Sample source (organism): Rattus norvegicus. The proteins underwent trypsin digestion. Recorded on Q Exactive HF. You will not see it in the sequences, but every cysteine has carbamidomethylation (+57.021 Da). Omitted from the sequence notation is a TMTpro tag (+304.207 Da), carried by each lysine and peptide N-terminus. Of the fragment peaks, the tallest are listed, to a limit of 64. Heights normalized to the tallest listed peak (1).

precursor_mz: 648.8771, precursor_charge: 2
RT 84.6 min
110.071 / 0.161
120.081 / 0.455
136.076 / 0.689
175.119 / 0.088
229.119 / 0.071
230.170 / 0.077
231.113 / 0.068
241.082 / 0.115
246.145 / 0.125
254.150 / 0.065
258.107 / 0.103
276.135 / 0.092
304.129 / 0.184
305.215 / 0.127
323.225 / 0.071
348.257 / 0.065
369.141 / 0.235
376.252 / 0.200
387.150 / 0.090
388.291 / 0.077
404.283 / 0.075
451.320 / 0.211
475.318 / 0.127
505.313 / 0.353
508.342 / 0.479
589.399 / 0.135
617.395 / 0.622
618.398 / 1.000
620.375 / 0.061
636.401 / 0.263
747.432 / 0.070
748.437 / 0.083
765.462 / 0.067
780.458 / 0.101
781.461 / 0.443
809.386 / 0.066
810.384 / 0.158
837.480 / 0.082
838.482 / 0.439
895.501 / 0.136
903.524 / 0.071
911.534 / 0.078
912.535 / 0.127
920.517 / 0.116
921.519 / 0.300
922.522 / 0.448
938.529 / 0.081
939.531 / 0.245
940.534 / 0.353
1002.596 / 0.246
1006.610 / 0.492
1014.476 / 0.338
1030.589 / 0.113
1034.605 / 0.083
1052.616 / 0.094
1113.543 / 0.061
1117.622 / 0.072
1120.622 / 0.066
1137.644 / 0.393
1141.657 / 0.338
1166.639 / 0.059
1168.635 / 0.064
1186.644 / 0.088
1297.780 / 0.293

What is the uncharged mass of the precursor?
Neutral mass = 2 × (m/z − 1.00728) = 1295.740 Da.

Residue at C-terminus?
Asparagine (N).

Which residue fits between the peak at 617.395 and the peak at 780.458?
Spacing 163.063 -> tyrosine (Y), residue mass 163.063.

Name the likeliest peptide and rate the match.
AQLYGTLLN - 99%

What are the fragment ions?
136.076 (imm. Y), 229.119 (y(2)-NH3), 246.145 (y(2)), 305.215 (cleaved tag), 348.257 (a(1)), 376.252 (b(1)), 589.399 (a(3)), 617.395 (b(3)), 780.458 (b(4)), 837.480 (b(5)), 920.517 (b(6)-H2O), 938.529 (b(6))

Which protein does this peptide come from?
Brain-enriched guanylate kinase-associated protein (Begain, O88881), residues 603 to 611.

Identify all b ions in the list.
b1, b3, b4, b5 and b6.

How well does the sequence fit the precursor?
m/z calculated: 648.8778. Resulting error: -1.0 ppm.

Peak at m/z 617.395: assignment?
What appears at m/z 617.395 is b(3), namely the first 3 residues (AQL), charge 1+.